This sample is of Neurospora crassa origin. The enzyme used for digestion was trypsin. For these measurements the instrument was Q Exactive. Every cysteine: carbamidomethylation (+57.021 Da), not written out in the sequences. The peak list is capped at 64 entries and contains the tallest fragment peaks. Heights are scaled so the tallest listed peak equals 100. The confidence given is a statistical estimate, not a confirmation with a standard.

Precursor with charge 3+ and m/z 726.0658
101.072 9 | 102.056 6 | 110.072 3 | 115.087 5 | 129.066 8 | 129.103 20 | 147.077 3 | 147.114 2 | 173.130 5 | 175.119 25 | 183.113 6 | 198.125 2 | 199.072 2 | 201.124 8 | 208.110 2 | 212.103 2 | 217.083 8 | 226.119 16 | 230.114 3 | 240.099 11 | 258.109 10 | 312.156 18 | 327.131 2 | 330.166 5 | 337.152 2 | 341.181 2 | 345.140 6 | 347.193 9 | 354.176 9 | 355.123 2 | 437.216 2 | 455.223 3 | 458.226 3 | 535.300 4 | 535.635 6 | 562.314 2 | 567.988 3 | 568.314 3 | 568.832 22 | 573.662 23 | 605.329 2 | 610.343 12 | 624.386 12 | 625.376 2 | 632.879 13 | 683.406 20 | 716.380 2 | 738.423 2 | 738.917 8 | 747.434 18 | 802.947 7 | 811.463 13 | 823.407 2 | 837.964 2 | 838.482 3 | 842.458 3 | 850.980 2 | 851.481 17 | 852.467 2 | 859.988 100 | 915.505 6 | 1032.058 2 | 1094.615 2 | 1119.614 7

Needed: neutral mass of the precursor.
Using (m/z − 1.00728) × 3, the mass is 2175.176 Da.

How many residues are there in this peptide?
The peptide has 20 residues.

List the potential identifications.
LSEQPQQTKPTASRPAPAIR
Assignment confidence: secure, 99%
Alternative assignments: none in contention

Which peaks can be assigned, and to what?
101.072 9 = imm Q | 102.056 6 = imm E | 110.072 3 = ? | 115.087 5 = ? | 129.066 8 = ? | 129.103 20 = ? | 147.077 3 = ? | 147.114 2 = ? | 173.130 5 = a2+ | 175.119 25 = y1+ | 183.113 6 = b2-H2O+ | 198.125 2 = internal QP-CO | 199.072 2 = internal SE-H2O | 201.124 8 = b2+ | 208.110 2 = ? | 212.103 2 = internal QT-H2O | 217.083 8 = internal SE | 226.119 16 = internal QP | 230.114 3 = internal QT | 240.099 11 = internal EQ-H2O | 258.109 10 = internal EQ | 312.156 18 = b3-H2O+ | 327.131 2 = internal SEQ-H2O | 330.166 5 = b3+ | 337.152 2 = ? | 341.181 2 = ? | 345.140 6 = internal SEQ | 347.193 9 = ? | 354.176 9 = internal QPQ | 355.123 2 = ? | 437.216 2 = ? | 455.223 3 = internal PQQT | 458.226 3 = b4+ | 535.300 4 = ? | 535.635 6 = ? | 562.314 2 = ? | 567.988 3 = ? | 568.314 3 = ? | 568.832 22 = y11++ | 573.662 23 = ? | 605.329 2 = ? | 610.343 12 = ? | 624.386 12 = y6+ | 625.376 2 = ? | 632.879 13 = y12++ | 683.406 20 = y13++ | 716.380 2 = ? | 738.423 2 = y14-H2O++ | 738.917 8 = y14-NH3++ | 747.434 18 = y14++ | 802.947 7 = y15-NH3++ | 811.463 13 = y15++ | 823.407 2 = ? | 837.964 2 = ? | 838.482 3 = ? | 842.458 3 = ? | 850.980 2 = y16-H2O++ | 851.481 17 = y16-NH3++ | 852.467 2 = ? | 859.988 100 = y16++ | 915.505 6 = y17-NH3++ | 1032.058 2 = y19++ | 1094.615 2 = ? | 1119.614 7 = ?

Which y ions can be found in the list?
y1, y6, y11, y12, y13, y14, y15, y16 and y19.